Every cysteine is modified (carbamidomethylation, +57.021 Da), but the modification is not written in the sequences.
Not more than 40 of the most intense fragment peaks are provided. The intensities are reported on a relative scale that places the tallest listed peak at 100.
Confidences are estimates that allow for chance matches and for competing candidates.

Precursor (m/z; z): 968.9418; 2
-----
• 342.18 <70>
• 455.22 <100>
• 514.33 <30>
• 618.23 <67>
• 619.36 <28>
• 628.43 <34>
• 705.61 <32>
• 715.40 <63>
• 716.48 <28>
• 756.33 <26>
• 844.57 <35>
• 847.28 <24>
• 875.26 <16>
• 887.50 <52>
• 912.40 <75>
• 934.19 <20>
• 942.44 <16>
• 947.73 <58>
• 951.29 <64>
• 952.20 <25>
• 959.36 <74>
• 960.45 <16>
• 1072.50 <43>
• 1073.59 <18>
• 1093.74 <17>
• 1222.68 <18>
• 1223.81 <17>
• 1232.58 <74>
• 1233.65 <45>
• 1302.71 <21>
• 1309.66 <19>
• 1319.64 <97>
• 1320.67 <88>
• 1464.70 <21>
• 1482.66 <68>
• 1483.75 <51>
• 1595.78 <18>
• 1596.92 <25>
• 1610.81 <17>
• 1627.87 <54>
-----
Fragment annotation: 514.33 (y4); 628.43 (y5 +N); 715.40 (y6 +S); 844.57 (y7 +E); 959.36 (y8 +D); 1072.50 (y9 +I); 1232.58 (y10 +C); 1319.64 (y11 +S); 1482.66 (y12 +Y); 1595.78 (y13 +L); 912.40 (y15++ +QV); 342.18 (b3 +(+43.01)-AQV); 455.22 (b4 +L); 618.23 (b5 +Y); 705.61 (b6 +S); 1093.74 (b9 +CID); 1222.68 (b10 +E); 1309.66 (b11 +S); 1627.87 (b14 +NGF); 942.44 (y8-NH3); 1302.71 (y11-NH3); 1464.70 (y12-H2O); 847.28 (b7-H2O); 1610.81 (b14-NH3); 619.36 (b5 iso1); 716.48 (y6 iso1); 960.45 (y8 iso1); 1073.59 (y9 iso1); 1223.81 (b10 iso1); 1233.65 (y10 iso1); 1320.67 (y11 iso1); 1483.75 (y12 iso1)
Candidates, best first:
  (+43.01)-AQVLYSCIDESNGFYK [highly likely, 90%]
Explained intensity: 83% | Cleavages seen: 12 of 15 | Species: Bacillus subtilis | Precursor neutral mass: 1935.869 Da

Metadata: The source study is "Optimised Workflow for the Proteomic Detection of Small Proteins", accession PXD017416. The specimen is from Bacillus subtilis subsp. subtilis str. 168. The sample: strain: 168 trp+; material: cells; extract: Lys-C digest; method: LTQ Orbitrap Elite, CID. These are CID spectra. Fragment masses are of low resolution, good to about 0.5 m/z.